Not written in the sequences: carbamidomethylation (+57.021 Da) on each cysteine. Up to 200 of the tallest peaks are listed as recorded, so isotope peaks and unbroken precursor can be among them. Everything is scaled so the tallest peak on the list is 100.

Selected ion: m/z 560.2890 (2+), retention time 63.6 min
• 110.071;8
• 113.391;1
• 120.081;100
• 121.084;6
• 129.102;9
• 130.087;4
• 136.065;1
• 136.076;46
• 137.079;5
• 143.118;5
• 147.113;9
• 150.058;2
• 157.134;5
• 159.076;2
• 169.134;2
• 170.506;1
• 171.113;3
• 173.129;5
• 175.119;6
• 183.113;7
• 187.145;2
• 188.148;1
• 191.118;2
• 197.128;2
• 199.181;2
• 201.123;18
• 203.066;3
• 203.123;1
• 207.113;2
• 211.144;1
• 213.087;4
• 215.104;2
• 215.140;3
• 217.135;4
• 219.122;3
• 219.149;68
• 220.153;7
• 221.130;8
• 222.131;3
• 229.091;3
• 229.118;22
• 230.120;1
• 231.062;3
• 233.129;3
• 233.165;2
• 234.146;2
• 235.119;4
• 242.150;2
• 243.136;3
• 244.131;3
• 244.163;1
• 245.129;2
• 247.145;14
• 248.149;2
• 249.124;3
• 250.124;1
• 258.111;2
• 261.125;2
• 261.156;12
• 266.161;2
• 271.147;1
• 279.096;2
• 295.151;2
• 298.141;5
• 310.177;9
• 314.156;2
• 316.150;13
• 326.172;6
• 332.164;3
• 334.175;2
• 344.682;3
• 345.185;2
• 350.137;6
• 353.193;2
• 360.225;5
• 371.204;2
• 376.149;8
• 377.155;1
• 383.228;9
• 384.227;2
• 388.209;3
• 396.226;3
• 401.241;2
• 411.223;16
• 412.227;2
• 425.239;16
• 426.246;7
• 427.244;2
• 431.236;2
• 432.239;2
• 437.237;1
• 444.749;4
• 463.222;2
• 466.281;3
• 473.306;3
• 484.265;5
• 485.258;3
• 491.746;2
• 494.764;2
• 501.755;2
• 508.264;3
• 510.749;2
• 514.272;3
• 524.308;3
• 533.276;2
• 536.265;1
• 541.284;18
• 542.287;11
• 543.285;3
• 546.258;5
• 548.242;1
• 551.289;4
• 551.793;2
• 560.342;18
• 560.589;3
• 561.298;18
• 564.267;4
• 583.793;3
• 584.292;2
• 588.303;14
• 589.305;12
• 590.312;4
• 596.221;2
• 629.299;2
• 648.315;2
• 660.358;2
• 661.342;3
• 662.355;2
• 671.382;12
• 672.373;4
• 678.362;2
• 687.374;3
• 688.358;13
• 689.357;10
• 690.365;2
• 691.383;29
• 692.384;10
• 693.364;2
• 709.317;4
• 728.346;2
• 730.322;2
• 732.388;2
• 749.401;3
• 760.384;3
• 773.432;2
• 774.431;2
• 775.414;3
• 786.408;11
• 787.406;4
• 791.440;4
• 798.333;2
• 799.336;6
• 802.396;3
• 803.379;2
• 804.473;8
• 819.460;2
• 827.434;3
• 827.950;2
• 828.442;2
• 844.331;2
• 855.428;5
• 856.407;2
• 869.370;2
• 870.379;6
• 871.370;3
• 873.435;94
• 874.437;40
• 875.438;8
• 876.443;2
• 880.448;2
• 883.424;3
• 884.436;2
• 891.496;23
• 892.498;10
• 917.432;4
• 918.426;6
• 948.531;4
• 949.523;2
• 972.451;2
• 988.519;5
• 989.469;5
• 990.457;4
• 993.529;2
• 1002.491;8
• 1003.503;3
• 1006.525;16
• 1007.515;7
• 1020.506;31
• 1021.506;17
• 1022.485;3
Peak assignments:
imm(F) 120.081
y7 873.435
a2 219.149
imm(Y) 136.076
y7+i 874.437
y8 1020.506
y8+i 1021.506
y3 411.223
b2 247.145
y5 671.382
y6 786.408
y1-H2O 129.102
y1 147.113
y2 310.177
y7+2i 875.438
y8-H2O 1002.491
a2+i 220.153
internal FSD 350.137
imm(F)+i 121.084
imm(Y)+i 137.079
y7-H2O 855.428
y6+i 787.406
parent-H2O^2 551.289
y1-NH3 130.087
internal LT 215.140
y8-H2O+i 1003.503
internal SD 203.066
y4 524.308
internal SDFL 463.222
y3+i 412.227
y7+3i 876.443
y8-H2O^2 501.755
internal LT-CO 187.145
b2+i 248.149
b3 334.175
y7-NH3 856.407
internal LT-H2O 197.128
y8^2 510.749
parent-H2O^2+i 551.793
Possible identities:
* VFSDFLTYK	99%
PTMs: none | Monoisotopic mass: 1118.5648 Da | Precursor mass error: -1.2 ppm | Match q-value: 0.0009 | From protein: Cathepsin B (Ctsb, P10605) | Taxon: Mus musculus | Precursor neutral mass: 1118.563 Da | Cleavage: one end was not made by the enzyme | Residues whose order the peaks leave open: none

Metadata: The sample under study is from Mus musculus. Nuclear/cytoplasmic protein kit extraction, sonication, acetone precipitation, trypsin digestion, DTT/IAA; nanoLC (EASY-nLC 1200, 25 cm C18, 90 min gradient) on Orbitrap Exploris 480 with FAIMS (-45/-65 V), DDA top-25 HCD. Sample conditions: material: primary myoblasts; genotype: floxed control (Tnf flox); time: 2 days differentiation; extract: cytoplasmic protein fraction. Proteolysis was carried out with trypsin. Instrument used: Orbitrap Exploris 480. Fragmentation used: HCD.